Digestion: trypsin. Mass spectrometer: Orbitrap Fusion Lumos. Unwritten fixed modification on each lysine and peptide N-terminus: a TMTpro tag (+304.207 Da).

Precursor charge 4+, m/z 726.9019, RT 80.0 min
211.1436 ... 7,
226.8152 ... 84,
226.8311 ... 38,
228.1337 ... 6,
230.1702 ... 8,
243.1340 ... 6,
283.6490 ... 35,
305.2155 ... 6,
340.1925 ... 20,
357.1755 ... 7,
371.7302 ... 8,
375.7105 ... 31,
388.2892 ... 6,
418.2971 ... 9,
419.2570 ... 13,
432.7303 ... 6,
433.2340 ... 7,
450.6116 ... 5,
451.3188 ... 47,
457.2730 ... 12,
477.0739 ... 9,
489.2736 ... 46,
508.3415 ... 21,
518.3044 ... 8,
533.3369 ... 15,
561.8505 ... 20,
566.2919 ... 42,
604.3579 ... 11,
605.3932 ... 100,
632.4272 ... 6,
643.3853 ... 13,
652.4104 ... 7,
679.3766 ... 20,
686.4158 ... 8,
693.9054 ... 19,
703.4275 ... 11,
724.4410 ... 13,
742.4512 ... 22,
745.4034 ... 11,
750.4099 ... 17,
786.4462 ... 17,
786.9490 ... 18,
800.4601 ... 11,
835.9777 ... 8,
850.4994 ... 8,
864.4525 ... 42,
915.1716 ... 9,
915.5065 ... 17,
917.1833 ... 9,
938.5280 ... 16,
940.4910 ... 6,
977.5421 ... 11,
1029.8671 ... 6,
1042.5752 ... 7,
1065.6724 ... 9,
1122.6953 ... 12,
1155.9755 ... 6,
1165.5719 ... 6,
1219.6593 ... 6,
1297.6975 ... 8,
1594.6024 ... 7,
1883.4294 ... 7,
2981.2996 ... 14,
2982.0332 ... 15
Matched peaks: y1 +K at 451.3188 | y2 +G at 508.3415 | y3 +P at 605.3932 | y4 +H at 742.4512 | y4++ at 371.7302 | y7 +PLL at 1065.6724 | y7++ at 533.3369 | y8 +G at 1122.6953 | y8++ at 561.8505 | y9++ +Y at 643.3853 | y10++ +T at 693.9054 | y12++ +NA at 786.4462 | y13++ +V at 835.9777 | b1 +N at 419.2570 | b2 +M[+15.9949] at 566.2919 | b3 +L at 679.3766 | b4 +A at 750.4099 | b5 +N at 864.4525 | b6 +L at 977.5421 | y4-H2O at 724.4410 | b4-CH4SO at 686.4158 | b5-CH4SO at 800.4601 | int. PL at 211.1436 | int. NL at 228.1337 | int. LE at 243.1340 | int. NLE at 357.1755 | tag ion at 305.2155 | y12++ 13C at 786.9490
Peptide: NM[+15.9949]LANLEQVNATYGPLLHPGK (confidence 0.99)
Mods: oxidation on M2 | Molecular formula: C117[13C]14H212N30[15N]4O37S | Share of listed intensity explained: 51% | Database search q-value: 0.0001 | Precursor neutral mass: 2903.578 Da